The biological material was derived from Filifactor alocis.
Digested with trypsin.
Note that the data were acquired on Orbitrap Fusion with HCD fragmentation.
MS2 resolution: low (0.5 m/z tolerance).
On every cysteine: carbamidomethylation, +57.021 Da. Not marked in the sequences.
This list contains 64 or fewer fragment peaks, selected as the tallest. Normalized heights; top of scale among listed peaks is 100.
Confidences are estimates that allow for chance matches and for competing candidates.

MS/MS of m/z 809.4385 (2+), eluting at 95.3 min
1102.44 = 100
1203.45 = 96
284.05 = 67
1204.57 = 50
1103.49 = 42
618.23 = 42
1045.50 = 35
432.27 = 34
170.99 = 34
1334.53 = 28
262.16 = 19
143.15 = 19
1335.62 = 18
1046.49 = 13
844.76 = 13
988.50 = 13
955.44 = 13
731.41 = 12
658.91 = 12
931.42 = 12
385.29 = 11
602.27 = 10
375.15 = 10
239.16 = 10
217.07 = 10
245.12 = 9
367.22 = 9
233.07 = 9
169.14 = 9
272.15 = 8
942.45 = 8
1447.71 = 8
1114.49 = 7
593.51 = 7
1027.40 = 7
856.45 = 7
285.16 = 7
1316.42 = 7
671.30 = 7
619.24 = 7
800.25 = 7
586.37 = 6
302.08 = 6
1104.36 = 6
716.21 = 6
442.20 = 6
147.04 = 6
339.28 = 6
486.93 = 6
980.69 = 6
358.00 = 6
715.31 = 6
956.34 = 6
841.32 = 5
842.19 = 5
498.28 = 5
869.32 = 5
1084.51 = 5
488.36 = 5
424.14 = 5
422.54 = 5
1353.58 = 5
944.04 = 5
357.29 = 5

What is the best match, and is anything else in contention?
GILMTGGGSLLWGLDK
Reliability: confident

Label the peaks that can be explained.
147.04 y1; 262.16 y2; 375.15 y3; 432.27 y4; 618.23 y5; 731.41 y6; 931.42 y8; 988.50 y9; 1045.50 y10; 1102.44 y11; 1203.45 y12; 1334.53 y13; 1447.71 y14; 170.99 b2; 284.05 b3; 245.12 y2-17; 358.00 y3-17; 1027.40 y10-18; 1084.51 y11-18; 658.91 y13-18^2+; 498.28 b5-18; 869.32 b10-18; 143.15 a2; 488.36 a5; 602.27 a7 or y12^2+; 619.24 y5 isotope; 1046.49 y10 isotope; 1103.49 y11 isotope; 1204.57 y12 isotope; 1335.62 y13 isotope